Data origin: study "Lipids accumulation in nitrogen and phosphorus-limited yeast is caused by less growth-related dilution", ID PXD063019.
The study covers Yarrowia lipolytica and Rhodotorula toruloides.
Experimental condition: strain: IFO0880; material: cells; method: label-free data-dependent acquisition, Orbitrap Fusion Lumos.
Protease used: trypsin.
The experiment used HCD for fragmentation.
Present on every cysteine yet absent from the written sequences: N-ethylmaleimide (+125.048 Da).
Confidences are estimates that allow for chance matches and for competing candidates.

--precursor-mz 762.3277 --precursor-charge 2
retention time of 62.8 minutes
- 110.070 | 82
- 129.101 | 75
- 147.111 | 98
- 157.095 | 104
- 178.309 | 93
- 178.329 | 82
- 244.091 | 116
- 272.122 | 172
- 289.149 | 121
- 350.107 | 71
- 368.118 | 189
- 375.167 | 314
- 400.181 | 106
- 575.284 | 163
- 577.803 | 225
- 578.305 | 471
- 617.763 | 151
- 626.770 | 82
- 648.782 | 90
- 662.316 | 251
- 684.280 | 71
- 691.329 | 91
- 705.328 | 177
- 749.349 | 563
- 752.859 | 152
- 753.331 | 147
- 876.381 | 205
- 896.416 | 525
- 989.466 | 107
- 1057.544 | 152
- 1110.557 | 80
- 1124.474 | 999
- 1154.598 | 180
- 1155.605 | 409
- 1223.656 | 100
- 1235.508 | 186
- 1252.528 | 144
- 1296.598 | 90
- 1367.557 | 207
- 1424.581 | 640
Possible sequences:
- VGDQCFSSSICK (99%)
Modifications: only the fixed ones | Formula: C64H98N16O23S2 | Monoisotopic mass: 1522.6432 Da | Error: -1.6 ppm | Matched intensity: 62% | Bond coverage: 10 of 11 | Order not shown by the fragments: S9-I10
Annotated peaks: {"147.111": "y1 +K", "375.167": "y2 +C", "575.284": "y4 +SI", "662.316": "y5 +S", "749.349": "y6 +S", "896.416": "y7 +F", "1124.474": "y8 +C", "1252.528": "y9 +Q", "626.770": "y9^2", "1367.557": "y10 +D", "684.280": "y10^2", "1424.581": "y11 +G", "157.095": "b2 +VG", "272.122": "b3 +D", "400.181": "b4 +Q", "1235.508": "y9-17", "617.763": "y9-18^2", "129.101": "a2", "753.331": "precursor-18^2", "244.091": "int. DQ"}